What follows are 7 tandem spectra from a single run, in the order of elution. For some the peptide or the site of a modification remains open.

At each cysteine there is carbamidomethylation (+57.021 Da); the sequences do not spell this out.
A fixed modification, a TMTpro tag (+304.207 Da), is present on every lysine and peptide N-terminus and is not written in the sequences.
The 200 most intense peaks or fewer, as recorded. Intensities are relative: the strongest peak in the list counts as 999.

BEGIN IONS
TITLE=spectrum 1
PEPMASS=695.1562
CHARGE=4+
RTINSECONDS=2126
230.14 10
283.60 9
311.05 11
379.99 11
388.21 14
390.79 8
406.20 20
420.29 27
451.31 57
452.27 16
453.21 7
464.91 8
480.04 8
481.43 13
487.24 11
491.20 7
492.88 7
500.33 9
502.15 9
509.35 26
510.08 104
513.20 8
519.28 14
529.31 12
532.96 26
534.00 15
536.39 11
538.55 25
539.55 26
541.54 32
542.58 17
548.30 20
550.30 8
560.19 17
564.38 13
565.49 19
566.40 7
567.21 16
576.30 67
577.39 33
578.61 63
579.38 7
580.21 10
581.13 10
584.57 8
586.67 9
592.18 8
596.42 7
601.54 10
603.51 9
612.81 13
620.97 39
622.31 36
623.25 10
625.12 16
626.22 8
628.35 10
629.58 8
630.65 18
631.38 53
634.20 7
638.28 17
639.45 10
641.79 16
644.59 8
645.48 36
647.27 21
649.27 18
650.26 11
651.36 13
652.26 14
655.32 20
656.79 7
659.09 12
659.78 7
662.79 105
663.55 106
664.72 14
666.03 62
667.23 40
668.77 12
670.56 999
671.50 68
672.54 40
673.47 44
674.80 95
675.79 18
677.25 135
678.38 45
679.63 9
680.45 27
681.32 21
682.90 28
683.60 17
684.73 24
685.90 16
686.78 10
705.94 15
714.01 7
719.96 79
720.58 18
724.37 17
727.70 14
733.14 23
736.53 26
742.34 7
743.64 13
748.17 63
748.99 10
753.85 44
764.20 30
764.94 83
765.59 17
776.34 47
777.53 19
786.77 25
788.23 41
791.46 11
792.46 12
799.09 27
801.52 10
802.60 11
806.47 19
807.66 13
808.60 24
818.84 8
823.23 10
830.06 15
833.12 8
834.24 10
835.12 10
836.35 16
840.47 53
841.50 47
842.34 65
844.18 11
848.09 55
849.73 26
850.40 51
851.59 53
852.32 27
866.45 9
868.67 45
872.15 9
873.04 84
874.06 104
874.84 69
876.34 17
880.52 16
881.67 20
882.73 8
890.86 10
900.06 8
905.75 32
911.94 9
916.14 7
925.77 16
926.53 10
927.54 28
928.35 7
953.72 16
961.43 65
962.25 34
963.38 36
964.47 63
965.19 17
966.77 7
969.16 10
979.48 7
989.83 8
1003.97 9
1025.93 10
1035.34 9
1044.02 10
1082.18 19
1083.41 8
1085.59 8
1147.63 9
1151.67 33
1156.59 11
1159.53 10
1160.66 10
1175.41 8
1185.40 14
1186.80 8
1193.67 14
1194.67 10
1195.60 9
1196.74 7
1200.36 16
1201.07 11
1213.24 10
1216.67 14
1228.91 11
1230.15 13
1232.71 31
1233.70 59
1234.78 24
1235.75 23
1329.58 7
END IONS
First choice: no peptide assigned
Measured neutral mass: 2776.596 Da

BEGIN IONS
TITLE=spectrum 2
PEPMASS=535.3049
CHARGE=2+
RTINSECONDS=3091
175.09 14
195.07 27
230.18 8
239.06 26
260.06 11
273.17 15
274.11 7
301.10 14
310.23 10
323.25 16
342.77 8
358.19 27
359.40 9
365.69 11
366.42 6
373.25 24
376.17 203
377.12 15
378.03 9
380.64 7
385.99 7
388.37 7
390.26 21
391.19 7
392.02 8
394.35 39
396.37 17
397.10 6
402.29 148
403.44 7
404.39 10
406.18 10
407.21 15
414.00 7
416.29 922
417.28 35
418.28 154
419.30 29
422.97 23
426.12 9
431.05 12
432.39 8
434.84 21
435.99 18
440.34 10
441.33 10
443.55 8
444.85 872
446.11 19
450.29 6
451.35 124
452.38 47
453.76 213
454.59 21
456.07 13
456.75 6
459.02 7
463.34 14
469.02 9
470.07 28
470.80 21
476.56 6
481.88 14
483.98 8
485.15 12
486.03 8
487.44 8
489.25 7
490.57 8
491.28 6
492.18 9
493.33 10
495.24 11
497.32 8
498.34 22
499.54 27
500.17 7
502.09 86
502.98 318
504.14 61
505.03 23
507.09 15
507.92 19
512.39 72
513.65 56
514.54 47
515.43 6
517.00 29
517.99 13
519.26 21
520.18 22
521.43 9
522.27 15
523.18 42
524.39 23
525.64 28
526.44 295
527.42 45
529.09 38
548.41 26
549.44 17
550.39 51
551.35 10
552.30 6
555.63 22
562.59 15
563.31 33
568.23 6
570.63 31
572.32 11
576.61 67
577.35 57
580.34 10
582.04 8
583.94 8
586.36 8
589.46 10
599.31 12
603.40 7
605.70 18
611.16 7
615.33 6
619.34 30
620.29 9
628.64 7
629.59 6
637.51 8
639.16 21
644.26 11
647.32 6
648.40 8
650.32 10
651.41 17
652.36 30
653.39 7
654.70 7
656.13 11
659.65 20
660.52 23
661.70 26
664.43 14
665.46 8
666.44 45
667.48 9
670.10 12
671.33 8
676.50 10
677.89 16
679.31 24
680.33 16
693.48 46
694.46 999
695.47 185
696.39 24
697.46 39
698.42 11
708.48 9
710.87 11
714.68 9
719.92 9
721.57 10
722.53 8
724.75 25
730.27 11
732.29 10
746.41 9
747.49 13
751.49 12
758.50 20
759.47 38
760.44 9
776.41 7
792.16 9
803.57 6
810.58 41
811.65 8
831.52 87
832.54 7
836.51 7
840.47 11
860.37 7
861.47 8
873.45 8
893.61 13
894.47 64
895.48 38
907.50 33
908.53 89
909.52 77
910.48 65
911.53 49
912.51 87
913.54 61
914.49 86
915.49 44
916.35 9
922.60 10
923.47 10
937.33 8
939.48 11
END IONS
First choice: not identified
Measured neutral mass: 1068.595 Da

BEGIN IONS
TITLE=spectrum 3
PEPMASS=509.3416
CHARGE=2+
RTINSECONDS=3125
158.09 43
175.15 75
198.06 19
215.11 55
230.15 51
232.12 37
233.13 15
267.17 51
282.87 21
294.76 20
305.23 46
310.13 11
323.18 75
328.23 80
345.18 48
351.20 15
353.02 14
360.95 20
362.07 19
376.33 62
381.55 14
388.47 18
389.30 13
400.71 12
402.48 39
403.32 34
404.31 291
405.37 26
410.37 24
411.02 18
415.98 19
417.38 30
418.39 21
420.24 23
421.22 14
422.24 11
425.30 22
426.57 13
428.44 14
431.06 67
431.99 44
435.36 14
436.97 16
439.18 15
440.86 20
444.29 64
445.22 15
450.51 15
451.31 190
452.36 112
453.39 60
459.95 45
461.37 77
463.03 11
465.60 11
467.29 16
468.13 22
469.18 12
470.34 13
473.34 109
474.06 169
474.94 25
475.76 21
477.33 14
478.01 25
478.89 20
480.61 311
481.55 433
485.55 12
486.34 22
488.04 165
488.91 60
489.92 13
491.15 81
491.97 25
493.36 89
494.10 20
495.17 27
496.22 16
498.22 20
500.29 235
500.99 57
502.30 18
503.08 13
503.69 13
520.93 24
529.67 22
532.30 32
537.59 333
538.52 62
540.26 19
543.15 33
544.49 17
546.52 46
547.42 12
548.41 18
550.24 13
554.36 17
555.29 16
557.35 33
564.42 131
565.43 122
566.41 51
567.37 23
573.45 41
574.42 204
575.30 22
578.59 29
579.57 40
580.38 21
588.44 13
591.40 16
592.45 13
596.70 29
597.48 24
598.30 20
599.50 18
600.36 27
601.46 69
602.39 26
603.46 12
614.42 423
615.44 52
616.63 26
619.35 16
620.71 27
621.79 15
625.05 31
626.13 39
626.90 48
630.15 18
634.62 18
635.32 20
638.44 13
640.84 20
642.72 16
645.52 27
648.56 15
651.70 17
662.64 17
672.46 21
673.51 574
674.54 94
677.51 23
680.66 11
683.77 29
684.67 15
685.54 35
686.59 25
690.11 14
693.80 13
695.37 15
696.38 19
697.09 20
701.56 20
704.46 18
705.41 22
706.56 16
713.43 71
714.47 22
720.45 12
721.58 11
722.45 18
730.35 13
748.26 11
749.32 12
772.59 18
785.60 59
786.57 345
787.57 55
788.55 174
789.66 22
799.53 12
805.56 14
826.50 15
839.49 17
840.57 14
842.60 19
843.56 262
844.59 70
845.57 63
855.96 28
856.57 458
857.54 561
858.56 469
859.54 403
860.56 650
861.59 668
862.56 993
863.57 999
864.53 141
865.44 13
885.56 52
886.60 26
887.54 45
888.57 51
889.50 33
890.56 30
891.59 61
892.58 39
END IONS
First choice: VGIVIGR (0.70) / VGLVIGR (0.15) / other (0.15)
Measured neutral mass: 1016.669 Da
Matched peaks, taking the likeliest candidate: y(1)-NH3 (158.09), y(1) (175.15), y(2)-NH3 (215.11), y(2) (232.12), y(3)-NH3 (328.23), y(3) (345.18), a(1) (376.33), b(1) (404.31), b(1) M+1 (405.37), b(2) (461.37), p-H2O²⁺ (500.29), b(3) (574.42), b(3) M+1 (575.30), y(6) (614.42), y(6) M+1 (615.44), b(4) (673.51), b(4) M+1 (674.54), b(5) (786.57), b(5) M+1 (787.57), b(6) (843.56), b(6) M+1 (844.59)

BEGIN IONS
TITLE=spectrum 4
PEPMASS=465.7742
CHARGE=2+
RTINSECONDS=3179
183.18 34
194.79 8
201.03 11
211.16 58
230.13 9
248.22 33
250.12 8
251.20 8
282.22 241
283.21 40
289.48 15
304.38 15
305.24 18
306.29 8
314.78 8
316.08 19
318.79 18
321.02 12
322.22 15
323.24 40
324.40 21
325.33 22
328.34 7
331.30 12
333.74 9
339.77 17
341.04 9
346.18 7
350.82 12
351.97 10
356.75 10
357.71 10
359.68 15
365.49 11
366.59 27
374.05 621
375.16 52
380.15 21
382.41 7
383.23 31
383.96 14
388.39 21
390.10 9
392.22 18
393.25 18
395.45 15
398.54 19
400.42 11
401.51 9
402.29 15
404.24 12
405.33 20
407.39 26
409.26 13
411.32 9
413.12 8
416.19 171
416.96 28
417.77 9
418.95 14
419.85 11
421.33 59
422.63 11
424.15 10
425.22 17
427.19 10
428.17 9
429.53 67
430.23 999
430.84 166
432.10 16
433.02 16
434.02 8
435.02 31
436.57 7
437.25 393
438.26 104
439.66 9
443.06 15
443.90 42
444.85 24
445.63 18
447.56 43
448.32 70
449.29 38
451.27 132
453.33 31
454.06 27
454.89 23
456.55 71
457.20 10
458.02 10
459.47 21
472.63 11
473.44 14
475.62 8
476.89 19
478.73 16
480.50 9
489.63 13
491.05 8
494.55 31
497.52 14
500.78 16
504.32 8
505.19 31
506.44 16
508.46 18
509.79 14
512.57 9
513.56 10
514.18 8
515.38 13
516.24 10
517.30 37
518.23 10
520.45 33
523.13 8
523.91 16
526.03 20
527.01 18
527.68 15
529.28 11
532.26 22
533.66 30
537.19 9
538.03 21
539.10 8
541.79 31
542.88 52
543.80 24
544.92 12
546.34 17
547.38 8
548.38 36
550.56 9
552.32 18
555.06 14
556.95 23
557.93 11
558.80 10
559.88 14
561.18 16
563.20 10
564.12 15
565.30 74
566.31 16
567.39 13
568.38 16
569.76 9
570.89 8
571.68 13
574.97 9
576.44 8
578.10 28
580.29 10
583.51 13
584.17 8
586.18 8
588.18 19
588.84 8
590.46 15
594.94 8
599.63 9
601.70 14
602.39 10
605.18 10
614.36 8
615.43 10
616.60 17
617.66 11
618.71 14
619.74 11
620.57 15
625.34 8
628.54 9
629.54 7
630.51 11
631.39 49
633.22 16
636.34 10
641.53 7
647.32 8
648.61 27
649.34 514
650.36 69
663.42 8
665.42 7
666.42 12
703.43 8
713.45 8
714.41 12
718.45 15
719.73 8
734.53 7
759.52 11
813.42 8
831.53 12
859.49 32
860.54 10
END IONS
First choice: not identified
Measured neutral mass: 929.534 Da

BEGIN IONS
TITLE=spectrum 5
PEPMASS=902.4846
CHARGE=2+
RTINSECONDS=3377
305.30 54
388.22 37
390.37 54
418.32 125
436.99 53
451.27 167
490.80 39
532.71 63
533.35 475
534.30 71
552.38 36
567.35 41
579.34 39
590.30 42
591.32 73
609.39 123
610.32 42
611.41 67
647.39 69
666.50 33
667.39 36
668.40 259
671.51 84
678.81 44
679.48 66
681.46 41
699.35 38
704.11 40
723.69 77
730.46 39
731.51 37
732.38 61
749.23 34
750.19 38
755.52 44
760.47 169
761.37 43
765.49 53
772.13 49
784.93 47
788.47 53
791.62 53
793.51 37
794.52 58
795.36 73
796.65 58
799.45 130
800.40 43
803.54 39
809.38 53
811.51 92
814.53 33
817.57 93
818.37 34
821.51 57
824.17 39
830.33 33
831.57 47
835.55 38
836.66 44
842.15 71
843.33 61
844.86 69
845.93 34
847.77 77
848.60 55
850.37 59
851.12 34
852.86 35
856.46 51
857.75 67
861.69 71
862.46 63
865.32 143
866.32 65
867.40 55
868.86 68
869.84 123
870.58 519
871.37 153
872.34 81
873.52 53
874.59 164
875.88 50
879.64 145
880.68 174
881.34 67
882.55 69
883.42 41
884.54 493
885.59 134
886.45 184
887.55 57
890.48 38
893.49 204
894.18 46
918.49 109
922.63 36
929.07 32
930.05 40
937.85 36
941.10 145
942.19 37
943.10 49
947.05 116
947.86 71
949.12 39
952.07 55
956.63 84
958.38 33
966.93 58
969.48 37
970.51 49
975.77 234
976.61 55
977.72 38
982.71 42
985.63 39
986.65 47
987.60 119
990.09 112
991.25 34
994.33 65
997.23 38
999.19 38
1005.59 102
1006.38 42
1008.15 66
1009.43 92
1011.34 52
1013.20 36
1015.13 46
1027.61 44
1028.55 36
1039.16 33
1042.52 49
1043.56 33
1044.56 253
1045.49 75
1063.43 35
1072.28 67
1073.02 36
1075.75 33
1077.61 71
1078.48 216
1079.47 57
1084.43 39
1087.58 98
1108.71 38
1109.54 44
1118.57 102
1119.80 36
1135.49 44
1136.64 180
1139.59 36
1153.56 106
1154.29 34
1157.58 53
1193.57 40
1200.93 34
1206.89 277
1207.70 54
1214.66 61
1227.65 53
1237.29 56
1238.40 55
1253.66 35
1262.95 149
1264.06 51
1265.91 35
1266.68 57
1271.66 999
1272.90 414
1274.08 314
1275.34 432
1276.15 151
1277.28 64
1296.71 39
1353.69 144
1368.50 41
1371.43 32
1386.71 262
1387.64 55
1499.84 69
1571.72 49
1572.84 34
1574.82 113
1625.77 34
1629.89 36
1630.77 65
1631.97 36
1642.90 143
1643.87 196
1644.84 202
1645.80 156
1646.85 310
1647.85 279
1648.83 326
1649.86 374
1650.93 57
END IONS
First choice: unassigned
Measured neutral mass: 1802.955 Da

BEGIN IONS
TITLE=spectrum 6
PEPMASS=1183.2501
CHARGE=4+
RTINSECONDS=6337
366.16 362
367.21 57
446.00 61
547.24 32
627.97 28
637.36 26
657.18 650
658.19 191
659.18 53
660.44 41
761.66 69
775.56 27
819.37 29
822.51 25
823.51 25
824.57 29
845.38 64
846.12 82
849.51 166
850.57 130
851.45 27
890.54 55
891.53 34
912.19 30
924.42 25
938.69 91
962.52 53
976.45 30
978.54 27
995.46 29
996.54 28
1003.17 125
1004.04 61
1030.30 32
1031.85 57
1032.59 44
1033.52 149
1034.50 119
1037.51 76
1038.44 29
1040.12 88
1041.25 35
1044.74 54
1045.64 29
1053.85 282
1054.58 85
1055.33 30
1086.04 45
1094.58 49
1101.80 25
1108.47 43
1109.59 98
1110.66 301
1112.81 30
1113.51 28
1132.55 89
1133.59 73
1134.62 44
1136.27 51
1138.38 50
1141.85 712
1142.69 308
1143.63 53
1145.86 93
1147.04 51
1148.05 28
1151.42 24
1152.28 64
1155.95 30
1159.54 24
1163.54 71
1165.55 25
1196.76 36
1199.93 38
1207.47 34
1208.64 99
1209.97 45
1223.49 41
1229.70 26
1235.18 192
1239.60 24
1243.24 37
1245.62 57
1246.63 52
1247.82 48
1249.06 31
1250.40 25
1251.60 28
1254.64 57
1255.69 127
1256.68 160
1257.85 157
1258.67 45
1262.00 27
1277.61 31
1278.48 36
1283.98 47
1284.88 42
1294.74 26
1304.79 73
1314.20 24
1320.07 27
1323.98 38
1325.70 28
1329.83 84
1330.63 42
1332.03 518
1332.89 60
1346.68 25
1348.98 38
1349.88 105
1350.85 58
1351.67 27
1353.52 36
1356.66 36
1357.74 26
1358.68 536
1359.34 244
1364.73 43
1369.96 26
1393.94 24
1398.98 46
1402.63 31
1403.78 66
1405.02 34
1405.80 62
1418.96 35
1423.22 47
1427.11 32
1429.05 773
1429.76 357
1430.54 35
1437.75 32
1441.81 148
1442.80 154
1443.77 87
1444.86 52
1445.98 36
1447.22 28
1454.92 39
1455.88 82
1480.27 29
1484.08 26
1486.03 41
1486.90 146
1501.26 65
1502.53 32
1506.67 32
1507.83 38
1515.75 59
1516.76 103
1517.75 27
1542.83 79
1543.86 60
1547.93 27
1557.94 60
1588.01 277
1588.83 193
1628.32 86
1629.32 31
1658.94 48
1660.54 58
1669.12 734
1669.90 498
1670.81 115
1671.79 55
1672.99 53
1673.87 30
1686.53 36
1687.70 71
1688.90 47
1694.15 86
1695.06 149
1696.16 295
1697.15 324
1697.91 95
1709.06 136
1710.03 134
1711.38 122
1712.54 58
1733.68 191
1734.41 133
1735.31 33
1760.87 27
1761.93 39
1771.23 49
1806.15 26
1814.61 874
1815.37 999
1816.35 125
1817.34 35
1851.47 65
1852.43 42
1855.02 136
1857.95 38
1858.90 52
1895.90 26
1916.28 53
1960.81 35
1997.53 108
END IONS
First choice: unidentified
Measured neutral mass: 4728.971 Da

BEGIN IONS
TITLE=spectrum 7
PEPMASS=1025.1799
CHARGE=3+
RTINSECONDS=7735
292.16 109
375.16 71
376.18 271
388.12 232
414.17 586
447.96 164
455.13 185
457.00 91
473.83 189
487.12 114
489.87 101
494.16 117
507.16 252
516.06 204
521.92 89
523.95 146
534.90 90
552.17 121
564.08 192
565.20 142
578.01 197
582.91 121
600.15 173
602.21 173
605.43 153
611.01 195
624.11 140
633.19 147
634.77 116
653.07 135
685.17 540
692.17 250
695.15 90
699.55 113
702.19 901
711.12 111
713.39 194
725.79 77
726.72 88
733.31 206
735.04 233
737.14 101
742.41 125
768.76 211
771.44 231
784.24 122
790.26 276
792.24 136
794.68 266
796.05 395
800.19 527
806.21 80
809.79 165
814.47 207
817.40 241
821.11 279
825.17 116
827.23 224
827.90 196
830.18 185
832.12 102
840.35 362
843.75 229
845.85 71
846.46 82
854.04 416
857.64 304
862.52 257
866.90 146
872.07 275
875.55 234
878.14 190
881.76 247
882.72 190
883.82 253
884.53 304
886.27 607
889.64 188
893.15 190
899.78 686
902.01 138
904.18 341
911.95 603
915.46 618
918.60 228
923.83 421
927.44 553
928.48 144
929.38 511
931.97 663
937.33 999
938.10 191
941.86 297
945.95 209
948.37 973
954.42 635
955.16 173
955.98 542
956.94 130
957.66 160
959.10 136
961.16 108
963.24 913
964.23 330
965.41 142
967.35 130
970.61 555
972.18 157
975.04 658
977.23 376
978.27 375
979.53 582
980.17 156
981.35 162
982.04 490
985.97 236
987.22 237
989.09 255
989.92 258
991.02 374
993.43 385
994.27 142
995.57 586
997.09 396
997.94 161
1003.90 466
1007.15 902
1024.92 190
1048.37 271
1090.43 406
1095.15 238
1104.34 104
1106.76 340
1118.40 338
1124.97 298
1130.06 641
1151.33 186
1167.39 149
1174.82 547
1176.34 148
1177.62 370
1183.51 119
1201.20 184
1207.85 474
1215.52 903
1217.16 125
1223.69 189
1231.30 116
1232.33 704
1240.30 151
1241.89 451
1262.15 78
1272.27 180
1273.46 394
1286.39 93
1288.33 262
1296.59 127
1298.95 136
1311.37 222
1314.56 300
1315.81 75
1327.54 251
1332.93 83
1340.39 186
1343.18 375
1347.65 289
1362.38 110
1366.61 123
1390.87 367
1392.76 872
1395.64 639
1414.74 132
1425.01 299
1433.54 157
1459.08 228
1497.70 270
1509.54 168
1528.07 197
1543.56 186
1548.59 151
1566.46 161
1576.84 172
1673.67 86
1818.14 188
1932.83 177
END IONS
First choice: unidentified
Measured neutral mass: 3072.518 Da

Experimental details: The sample originates from Homo sapiens. Conditions of this sample: material: retina (macular punch inferior to fovea); mixed in multiplex: post-mortem interval 12 h and 18 h, 7 donors; fraction: high pH fraction 30% acetonitrile. Enzyme used for proteolysis: trypsin. For these measurements the instrument was Orbitrap Eclipse and fragmentation was done by CID. Low-resolution MS/MS; allow 0.5 m/z on fragment masses.